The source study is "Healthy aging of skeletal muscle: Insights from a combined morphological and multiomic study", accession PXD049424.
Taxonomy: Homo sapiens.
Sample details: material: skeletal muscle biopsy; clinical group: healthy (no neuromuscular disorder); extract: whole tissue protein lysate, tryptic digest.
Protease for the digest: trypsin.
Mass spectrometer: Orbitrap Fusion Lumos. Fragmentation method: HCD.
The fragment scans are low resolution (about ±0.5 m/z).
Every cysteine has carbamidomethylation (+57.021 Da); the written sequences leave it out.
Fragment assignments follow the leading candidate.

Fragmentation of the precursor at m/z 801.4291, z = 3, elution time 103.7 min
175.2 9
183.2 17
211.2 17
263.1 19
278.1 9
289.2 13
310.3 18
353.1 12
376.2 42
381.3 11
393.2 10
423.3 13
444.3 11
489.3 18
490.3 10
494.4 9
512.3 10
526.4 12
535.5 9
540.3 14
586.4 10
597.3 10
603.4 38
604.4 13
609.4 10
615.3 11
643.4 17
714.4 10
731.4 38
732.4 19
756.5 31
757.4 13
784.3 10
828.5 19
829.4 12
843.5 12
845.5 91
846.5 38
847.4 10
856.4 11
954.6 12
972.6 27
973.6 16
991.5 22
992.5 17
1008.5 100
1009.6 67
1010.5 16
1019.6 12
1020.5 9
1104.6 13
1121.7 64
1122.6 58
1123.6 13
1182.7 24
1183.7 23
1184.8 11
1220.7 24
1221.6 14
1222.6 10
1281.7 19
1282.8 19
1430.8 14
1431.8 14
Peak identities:
y1	175.2
y2	289.2
y4	489.3
y5	603.4
y6	731.4
y7	845.5
y7^2	423.3
y8	1008.5
y9	1121.7
y10	1220.7
y12	1430.8
b2	263.1
b6	643.4
b7	756.5
b8	843.5
b9	972.6
b10^2	535.5
b11	1182.7
b12	1281.7
y5-NH3	586.4
y6-NH3	714.4
y7-NH3	828.5
y8-NH3	991.5
y9-NH3	1104.6
b5-H2O	512.3
b9-H2O	954.6
b10-H2O^2	526.4
y3 or b3	376.2
y5 M+1	604.4
y6 M+1	732.4
b7 M+1	757.4
y7-NH3 M+1	829.4
y7 M+1	846.5
b9 M+1	973.6
y8-NH3 M+1	992.5
y8 M+1	1009.6
y10 M+1	1221.6
b12 M+1	1282.8
y12 M+1	1431.8
Putative peptide: FDLGPLLSEPLVLYNQNLSNR
Conf.: near certain, 99%
PTMs: none
Share of listed intensity explained: 73%
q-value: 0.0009
Source protein: Myozenin-1 (MYOZ1, Q9NP98)
Taxon: Homo sapiens
Precursor neutral mass: 2401.265 Da
Residues whose order the peaks leave open: F1-D2, L3-L6, L18-S19